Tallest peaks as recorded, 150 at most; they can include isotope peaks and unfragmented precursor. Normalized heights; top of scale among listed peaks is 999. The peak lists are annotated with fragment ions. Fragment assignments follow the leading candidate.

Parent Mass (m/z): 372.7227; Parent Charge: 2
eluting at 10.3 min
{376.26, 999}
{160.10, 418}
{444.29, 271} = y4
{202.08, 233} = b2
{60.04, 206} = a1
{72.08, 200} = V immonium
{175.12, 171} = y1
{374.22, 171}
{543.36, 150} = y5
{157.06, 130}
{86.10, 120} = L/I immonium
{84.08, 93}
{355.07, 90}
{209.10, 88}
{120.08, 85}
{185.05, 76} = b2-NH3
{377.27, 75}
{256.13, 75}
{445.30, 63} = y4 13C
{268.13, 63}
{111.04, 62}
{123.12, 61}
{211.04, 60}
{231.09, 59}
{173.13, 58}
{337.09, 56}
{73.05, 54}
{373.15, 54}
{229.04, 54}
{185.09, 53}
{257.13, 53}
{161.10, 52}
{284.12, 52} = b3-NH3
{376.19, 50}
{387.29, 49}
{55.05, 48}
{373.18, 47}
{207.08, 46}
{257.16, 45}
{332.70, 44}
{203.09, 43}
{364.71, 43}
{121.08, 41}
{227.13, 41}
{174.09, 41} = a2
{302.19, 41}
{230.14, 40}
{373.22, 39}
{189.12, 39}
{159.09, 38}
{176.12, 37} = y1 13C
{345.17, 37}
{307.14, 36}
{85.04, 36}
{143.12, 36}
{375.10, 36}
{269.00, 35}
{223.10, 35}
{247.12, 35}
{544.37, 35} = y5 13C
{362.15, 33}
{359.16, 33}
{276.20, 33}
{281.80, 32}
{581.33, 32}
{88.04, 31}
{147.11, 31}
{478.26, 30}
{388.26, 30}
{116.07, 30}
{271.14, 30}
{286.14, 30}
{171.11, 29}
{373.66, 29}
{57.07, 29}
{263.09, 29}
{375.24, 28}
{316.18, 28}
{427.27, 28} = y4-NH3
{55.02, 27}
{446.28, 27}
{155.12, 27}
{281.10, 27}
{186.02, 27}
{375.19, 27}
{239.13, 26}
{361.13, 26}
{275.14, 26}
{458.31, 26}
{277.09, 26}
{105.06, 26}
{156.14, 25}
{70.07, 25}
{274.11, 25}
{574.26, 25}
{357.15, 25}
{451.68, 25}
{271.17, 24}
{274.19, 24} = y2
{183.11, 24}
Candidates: {"SNVGLVR": "90%"}
Formula: C31H57N11O10
Calculated mass: 743.4290 Da
Error: +2.5 ppm
Cleavages seen: 4 of 6
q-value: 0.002

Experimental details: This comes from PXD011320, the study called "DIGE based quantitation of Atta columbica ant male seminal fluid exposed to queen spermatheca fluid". The study asks which protein-level interactions mediate sperm competition and sperm preservation in the leaf-cutting ant Atta colombica. Pooled male seminal fluid was either kept un-inseminated or artificially inseminated into virgin queens and recovered from the spermatheca after 30 min or 12 h (4 biological replicates each), and compared by 2D DIGE. Differentially abundant gel spots were excised and identified by LC-MS/MS. Protein digestion was performed with trypsin. Instrument: 6550 iFunnel Q-TOF LC/MS.